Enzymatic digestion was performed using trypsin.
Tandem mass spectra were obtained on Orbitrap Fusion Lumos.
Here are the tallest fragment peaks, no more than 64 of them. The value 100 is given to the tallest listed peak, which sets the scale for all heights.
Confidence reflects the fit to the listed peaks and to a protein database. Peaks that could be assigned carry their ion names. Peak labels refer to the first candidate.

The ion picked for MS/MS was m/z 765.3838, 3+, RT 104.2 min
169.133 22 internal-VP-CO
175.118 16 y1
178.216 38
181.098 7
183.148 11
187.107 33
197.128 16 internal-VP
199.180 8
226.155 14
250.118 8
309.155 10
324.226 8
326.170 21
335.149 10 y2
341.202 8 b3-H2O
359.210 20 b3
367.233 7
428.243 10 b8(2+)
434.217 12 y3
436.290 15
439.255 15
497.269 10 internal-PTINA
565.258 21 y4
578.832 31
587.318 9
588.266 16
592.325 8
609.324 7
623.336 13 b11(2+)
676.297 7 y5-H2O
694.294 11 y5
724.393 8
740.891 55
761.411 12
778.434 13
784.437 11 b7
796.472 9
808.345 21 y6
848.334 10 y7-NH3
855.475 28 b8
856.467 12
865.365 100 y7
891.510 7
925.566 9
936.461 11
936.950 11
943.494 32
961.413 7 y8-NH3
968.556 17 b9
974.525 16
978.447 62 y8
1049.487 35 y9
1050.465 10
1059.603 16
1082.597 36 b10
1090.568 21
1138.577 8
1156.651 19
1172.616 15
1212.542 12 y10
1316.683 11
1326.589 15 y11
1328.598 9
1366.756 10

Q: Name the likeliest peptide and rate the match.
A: KMVPTINAINYALGNEMVC[+57.0215]R [very strong, 99%]

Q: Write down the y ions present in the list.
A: y1, y2, y3, y4, y5, y6, y7, y8, y9, y10 and y11.